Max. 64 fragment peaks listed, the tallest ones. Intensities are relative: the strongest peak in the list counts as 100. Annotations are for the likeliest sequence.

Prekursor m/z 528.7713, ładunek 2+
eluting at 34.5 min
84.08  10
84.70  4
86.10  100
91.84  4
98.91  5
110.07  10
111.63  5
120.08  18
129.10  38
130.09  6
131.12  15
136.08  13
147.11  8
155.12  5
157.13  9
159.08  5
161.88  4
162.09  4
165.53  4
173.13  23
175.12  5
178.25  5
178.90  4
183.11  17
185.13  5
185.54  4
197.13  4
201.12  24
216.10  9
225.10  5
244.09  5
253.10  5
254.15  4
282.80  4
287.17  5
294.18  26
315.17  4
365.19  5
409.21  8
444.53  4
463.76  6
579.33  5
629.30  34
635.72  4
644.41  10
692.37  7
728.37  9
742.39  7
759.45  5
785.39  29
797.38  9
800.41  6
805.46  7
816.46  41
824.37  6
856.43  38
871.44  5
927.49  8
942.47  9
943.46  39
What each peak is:
y1 +K: 147.11
y2 +F: 294.18
y3 +D: 409.21
y5 +GY: 629.30
y6 +V: 728.37
y7 +G: 785.39
y8 +A: 856.43
y9 +S: 943.46
b2 +LS: 201.12
y1-H2O: 129.10
y1-NH3: 130.09
b2-H2O: 183.11
b3-H2O: 254.15
a2: 173.13
internal-SA: 159.08
internal-SAG: 216.10
internal-SAGV: 315.17
imm. K-NH3: 84.08
imm. L/I: 86.10
imm. F: 120.08
imm. Y: 136.08
Putative IDs: {"LSAGVGYDFK": "almost certain, 99%"}
PTMs: none
Error: -0.7 ppm
Bonds covered: 8 of 9
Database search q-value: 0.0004

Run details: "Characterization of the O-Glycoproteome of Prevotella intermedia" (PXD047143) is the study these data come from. Organism: Prevotella intermedia ATCC 25611 = DSM 20706. Conditions of this sample: strain: ATCC 25611. The proteins were cleaved with trypsin. These spectra were measured on Orbitrap Fusion Lumos.